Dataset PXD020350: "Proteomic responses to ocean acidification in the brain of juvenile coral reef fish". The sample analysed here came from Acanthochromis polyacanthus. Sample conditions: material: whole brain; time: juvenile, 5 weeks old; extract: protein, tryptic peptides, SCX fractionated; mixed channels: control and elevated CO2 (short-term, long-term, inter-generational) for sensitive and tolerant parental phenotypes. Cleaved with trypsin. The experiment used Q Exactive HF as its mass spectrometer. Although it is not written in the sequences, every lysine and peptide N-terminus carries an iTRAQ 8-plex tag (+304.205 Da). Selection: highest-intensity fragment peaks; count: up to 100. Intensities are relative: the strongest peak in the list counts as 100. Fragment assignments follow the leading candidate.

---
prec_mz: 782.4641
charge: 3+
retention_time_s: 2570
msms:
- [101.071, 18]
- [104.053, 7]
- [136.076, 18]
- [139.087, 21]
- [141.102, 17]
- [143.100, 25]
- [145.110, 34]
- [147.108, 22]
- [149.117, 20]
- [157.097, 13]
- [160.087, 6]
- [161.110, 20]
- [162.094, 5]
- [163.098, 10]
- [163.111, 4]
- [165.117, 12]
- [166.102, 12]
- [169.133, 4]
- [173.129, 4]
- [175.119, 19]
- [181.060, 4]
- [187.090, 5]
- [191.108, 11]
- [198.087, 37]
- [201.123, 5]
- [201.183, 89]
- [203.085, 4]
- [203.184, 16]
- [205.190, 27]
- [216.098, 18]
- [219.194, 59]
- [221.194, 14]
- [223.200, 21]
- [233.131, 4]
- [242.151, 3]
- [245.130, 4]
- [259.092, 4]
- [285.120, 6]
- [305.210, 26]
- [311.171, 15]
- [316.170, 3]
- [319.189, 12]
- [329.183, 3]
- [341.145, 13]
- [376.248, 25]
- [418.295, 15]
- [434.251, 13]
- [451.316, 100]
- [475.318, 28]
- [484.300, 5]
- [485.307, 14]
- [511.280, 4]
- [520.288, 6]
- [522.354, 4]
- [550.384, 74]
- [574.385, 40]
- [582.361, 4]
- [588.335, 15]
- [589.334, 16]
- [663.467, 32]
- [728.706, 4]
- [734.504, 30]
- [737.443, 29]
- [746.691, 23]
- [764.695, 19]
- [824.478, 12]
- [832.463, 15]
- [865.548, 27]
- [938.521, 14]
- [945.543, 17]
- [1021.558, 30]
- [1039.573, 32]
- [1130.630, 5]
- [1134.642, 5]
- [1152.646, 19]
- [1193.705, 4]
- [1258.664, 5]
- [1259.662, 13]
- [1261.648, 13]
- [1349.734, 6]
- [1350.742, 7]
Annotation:
- y1, 451.316
- y2, 550.384
- b3, 574.385
- b7, 1039.573
- y3, 663.467
- y4, 734.504
- b7-H2O, 1021.558
- b4, 737.443
- b2, 475.318
- y5, 865.548
- intact tag, 305.210
- b1, 376.248
- b8, 1152.646
- imm(Y), 136.076
- imm(Q), 101.071
- internal NTI-H2O, 311.171
- b6, 938.521
- b5, 824.478
- imm(M), 104.053
- b10-H2O 13C, 1350.742
- b10-H2O, 1349.734
- b8-H2O, 1134.642
- internal NTI, 329.183
- internal IMA, 316.170
Hits:
1) AVVYSNTIQSIMAIVK (99%)
Chemical formula: C92[13C]14H181N25[15N]2O29S
Intensity explained: 42%
Bond coverage: 13 of 15
From protein: Guanine nucleotide-binding protein G(i) subunit alpha-2 (A0A3Q1G620)
Observed mass: 2344.370 Da